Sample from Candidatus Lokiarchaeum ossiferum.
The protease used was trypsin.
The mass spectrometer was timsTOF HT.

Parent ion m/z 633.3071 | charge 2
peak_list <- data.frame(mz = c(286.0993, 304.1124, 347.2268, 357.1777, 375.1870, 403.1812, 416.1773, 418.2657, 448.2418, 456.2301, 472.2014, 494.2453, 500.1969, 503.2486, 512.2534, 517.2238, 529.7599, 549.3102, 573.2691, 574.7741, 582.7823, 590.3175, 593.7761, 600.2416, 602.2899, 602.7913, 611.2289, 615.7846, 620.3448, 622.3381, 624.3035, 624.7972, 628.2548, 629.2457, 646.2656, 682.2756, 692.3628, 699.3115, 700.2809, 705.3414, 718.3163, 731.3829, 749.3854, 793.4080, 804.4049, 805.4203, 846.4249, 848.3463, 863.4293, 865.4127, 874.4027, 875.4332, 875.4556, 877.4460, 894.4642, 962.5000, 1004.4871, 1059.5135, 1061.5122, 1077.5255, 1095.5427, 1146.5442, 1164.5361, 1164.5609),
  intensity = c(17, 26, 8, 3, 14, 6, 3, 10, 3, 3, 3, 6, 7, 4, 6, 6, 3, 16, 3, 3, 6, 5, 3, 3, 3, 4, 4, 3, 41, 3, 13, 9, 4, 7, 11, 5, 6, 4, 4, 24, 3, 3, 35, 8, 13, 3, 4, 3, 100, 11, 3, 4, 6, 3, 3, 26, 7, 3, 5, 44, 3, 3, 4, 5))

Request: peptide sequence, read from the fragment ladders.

The uncharged mass of the precursor at m/z 633.3071 (2+) is 1264.600 Da.

Stepping through the y ions from the C-terminus, beginning from water plus a proton (19.018):
y? 347.2268: +328.2090 = an unassigned stretch
y? 418.2657: +71.0389 = A
y? 549.3102: +131.0445 = M
y? 620.3448: +71.0346 = A
y? 749.3854: +129.0406 = E
y? 863.4293: +114.0439 = N
y? 962.5000: +99.0707 = V
y? 1077.5255: +115.0255 = D
y? 1164.5609: +87.0354 = S
Interval from the last y ion to the full peptide (MH+): 101.05 = T

Take a proton (1.007) as the start and read the b series from the N-terminus:
b? 304.1124: +303.1051 = an unassigned stretch
b? 403.1812: +99.0688 = V
b? 517.2238: +114.0426 = N
b? 646.2656: +129.0418 = E
b? 848.3463: +202.0807 = tentatively A + M, or T + T, order unknown

The steps fix TSDVNEAMA[328.2090 Da], where a mass stands for residues that they leave open.

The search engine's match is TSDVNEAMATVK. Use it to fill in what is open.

The gap of 328.2090 is TVK, calculated 328.211.
Total: 1264.597 Da calculated, 1264.600 Da from the precursor.

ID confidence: firm
Labelled peaks: b3-H2O 286.0993, b3 304.1124, y3 347.2268, a4 375.1870, b4 403.1812, SDVN internal 416.1773, y4 418.2657, b5-NH3 500.1969, b5 517.2238, y5 549.3102, y11^2 582.7823, y6 620.3448, precursor-H2O^2 624.3035, precursor-NH3^2 624.7972, b6-H2O 628.2548, b6-NH3 629.2457, b6 646.2656, b7-NH3 700.2809, y7-H2O 731.3829, y7 749.3854, b8 848.3463, y8 863.4293, y9 962.5000, y10-H2O 1059.5135, y10 1077.5255, y11-H2O 1146.5442, y11 1164.5609